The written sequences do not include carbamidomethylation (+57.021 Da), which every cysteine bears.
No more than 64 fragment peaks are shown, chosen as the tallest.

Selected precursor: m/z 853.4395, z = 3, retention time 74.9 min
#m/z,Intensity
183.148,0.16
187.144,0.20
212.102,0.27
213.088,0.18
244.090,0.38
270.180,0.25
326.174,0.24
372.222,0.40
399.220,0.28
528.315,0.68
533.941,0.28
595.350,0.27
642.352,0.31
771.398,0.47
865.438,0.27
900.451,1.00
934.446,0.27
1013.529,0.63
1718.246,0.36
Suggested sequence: GIVETIVNEELSNFLEENPNVAK
ID confidence: 0.90
Mods: none
Precursor mass error: +2.2 ppm
Neutral mass: 2557.297 Da
Residues the ladder does not order: G1-V3, T5-F14, P19-K23
Labelled peaks:
  212.102 internal NP
  244.090 internal NE
  270.180 b3
  399.220 b4
  528.315 y5
  595.350 b6-H2O
  642.352 y6
  771.398 y7
  900.451 y8
  1013.529 y9

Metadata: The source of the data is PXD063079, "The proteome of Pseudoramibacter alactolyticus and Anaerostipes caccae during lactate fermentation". Species listed for the study: Anaerostipes caccae and Pseudoramibacter alactolyticus. Experimental condition: material: cells; time: mid-exponential phase. The proteins were cleaved with trypsin. Fragment spectra were generated by HCD and measured on Q Exactive.